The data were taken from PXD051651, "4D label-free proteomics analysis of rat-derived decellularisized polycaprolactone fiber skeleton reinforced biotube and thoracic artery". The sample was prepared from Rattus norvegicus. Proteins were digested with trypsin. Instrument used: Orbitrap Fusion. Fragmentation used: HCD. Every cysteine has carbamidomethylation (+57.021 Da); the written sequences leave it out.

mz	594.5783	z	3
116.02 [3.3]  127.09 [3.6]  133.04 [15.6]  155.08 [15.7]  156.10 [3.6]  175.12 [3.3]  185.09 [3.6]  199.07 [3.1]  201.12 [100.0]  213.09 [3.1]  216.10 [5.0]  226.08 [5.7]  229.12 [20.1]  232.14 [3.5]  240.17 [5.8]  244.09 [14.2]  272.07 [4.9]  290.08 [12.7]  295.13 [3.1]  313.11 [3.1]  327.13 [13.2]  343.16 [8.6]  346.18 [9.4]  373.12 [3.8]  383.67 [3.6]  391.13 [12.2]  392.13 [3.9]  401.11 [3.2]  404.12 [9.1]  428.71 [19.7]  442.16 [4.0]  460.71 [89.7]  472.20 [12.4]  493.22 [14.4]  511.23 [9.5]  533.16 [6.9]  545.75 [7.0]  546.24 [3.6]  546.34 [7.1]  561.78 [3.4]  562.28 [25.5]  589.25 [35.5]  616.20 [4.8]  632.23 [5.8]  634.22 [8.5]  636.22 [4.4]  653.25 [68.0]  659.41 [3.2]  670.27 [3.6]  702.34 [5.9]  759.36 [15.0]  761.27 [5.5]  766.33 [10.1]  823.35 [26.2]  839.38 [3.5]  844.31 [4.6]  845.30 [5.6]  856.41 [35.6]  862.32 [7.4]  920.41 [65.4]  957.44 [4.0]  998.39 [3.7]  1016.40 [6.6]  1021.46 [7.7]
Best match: DINECETPGICM[+15.9949]NGR
Confidence: 99%
Molecular formula: C68H112N22O28S3; Calculated mass: 1780.7179 Da; Error: -2.7 ppm; Share of listed intensity explained: 87%; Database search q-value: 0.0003
Ions assigned: 201.12 a2, 460.71 y8++, 653.25 y5, 920.41 y8, 856.41 y8-CH4SO, 589.25 y5-CH4SO, 823.35 y7, 229.12 b2, 428.71 y8-CH4SO++, 155.08 int(PG), 133.04 immonium C(cam), 759.36 y7-CH4SO, 493.22 y4, 244.09 int(NE), 327.13 y5++, 290.08 int(EC), 472.20 b4, 391.13 int(CET), 766.33 y6, 511.23 y9++, 346.18 y3, 404.12 int(NEC), 343.16 b3, 1021.46 y9, 862.32 b7, 533.16 int(NECE), 1016.40 b9, 702.34 y6-CH4SO, 632.23 b5, 226.08 int(NE-H2O), 845.30 b7-NH3, 761.27 b6, 216.10 int(NE-CO), 272.07 int(EC-H2O), 844.31 b7-H2O, 636.22 y5-NH3, 373.12 int(CET-H2O), 998.39 b9-H2O, 127.09 int(PG-CO), 383.67 y6++, 232.14 y2, 175.12 y1, 295.13 y5-CH4SO++